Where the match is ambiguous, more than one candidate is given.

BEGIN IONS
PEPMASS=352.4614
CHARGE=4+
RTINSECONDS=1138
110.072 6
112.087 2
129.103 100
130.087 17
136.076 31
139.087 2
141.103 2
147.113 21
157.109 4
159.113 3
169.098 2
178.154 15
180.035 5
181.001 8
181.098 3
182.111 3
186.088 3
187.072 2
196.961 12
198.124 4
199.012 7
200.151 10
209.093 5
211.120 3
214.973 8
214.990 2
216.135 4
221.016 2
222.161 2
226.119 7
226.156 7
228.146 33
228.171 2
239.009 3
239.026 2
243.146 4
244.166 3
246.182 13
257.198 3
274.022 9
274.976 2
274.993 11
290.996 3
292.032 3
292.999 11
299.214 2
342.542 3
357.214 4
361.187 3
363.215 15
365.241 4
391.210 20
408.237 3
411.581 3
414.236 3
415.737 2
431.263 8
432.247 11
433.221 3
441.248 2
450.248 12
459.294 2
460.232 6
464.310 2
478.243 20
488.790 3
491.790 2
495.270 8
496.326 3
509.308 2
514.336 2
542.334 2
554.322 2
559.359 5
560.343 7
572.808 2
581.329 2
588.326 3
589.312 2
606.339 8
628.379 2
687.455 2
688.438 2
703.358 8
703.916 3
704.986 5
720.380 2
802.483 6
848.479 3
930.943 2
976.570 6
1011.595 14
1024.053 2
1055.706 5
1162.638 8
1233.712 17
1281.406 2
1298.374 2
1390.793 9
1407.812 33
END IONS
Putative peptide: RAYSKNKKGQVK - 99%
Modified residues: none
Chemical formula: C61H107N21O17
Precursor mass error: +0.8 ppm
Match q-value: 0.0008
Order not shown by the fragments: R1-A2, G9-Q10
Fragment matches:
immonium R-NH3	112.087
y1-H2O	129.103
y1-NH3	130.087
immonium Y	136.076
y1	147.113
a2	200.151
b2-NH3	211.120
y4++	216.135
b2	228.146
y2-H2O	228.171
y2	246.182
y3-NH3	357.214
a3	363.215
b3	391.210
y4-NH3	414.236
b7-H2O++	415.737
y4	431.263
a4	450.248
b4-H2O	460.232
b4	478.243
b8++	488.790
y5-NH3	542.334
y5	559.359
b10++	581.329
b5-H2O	588.326
b5-NH3	589.312
b5	606.339
y6	687.455
b6-NH3	703.358
p++	703.916
b6	720.380
b7	848.479
b8	976.570

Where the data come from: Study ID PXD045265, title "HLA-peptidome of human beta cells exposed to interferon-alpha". The sample under study is from Homo sapiens. Sample details: strain: ECN90 beta-cell line; material: pancreatic beta cells; treatment: interferon-alpha; fraction: even HPLC fractions pool. A protease was not used on the sample before the peptides were measured. Acquisition was done on Q Exactive HF.